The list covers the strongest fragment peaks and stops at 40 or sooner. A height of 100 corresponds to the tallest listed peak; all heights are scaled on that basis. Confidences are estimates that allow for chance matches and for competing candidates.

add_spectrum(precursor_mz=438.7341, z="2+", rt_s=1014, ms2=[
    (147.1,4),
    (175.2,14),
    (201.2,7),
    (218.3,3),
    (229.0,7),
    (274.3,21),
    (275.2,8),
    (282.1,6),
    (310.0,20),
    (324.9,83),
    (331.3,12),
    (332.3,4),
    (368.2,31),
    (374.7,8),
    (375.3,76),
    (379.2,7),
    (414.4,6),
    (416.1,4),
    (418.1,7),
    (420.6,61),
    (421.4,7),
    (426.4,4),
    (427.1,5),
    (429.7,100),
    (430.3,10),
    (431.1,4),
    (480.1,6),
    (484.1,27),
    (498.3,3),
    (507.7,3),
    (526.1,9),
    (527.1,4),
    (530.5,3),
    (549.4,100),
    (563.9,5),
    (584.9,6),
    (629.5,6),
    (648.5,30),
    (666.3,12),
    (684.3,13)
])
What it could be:
1. EVVC(pam)TVR (0.75)
2. something else (0.25)
Measured neutral mass: 875.454 Da
Explained peaks:
ion	m/z
y1	175.2
a2	201.2
y2	274.3
y5(2+)	324.9
y6(2+)	374.7
y3	375.3
p-18(2+)	429.7
y4	549.4
y5	648.5

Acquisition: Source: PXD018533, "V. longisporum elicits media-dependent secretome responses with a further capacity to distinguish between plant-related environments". Source species: Verticillium longisporum. Conditions of this sample: strain: Vl43; material: culture supernatant (exoproteome); medium: simulated xylem medium; time: 4 days in test medium after 4 days pre-culture. Proteins were proteolysed with trypsin. For these measurements the instrument was LTQ Orbitrap Velos and fragmentation was done by CID. Fragment tolerance: 0.5 m/z.